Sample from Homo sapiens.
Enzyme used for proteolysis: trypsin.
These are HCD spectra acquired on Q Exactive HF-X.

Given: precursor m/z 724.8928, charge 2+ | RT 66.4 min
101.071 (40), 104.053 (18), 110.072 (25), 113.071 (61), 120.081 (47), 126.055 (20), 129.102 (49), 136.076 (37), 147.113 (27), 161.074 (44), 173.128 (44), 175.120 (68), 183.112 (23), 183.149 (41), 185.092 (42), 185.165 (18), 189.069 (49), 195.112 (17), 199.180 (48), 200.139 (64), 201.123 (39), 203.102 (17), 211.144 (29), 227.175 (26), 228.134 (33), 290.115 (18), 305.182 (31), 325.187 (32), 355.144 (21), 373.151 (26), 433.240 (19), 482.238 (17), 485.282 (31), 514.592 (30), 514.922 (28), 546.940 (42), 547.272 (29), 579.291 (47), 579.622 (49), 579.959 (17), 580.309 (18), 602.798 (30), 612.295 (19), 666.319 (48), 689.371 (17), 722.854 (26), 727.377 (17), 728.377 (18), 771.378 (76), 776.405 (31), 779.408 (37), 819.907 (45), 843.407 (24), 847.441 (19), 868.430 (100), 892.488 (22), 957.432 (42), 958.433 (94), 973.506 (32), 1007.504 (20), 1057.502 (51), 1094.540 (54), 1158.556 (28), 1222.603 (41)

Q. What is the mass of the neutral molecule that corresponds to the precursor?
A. The m/z less the proton mass (1.00728), all multiplied by 2, is 1447.771 Da.

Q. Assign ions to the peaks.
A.
* 175.120 = y1 +R
* 666.319 = y5
* 779.408 = y6 +L
* 892.488 = y7 +L
* 1007.504 = y8 +D
* 1094.540 = y9 +S
* 1222.603 = y10 +Q
* 227.175 = b2 +IL
* 602.798 = y10-H2O^2+
* 199.180 = a2
* 101.071 = immonium Q
* 120.081 = immonium F

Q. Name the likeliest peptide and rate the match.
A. ILQSDLLFEQSR 99%

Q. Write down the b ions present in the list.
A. b2.

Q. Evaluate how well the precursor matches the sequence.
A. Theoretical m/z 724.8908; mass error +2.7 ppm.

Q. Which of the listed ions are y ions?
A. y1, y5, y6, y7, y8, y9 and y10.